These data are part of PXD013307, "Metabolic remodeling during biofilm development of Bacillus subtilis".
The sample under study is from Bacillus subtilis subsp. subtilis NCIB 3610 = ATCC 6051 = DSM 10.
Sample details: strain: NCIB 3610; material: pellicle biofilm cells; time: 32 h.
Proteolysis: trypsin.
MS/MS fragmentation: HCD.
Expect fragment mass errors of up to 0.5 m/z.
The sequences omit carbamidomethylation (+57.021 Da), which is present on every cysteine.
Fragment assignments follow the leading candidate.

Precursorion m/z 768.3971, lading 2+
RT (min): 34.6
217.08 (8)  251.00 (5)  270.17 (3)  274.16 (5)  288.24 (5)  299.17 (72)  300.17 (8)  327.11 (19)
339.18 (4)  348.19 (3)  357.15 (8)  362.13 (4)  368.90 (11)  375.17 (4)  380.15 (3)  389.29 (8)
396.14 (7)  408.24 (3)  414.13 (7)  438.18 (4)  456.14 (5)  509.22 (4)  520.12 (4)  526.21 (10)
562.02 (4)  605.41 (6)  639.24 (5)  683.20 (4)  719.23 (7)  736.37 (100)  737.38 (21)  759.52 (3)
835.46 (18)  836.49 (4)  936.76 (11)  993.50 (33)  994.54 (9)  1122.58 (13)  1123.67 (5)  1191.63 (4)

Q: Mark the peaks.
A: 270.17 y2-H2O; 288.24 y2; 299.17 a2; 327.11 b2; 368.90 y6^2+; 389.29 y3; 396.14 b3-H2O; 414.13 b3; 509.22 y4-NH3; 526.21 y4; 562.02 y10^2+; 605.41 y11^2+; 639.24 y5; 683.20 b6-H2O; 736.37 y6; 737.38 y6 isotope; 759.52 parent-H2O^2+; 835.46 y7; 836.49 y7 isotope; 993.50 y9; 994.54 y9 isotope; 1122.58 y10; 1123.67 y10 isotope; 1191.63 y11-H2O

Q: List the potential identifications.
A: YYSEGTVPLHTLR, 0.99

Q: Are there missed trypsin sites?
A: Missed cleavages: none.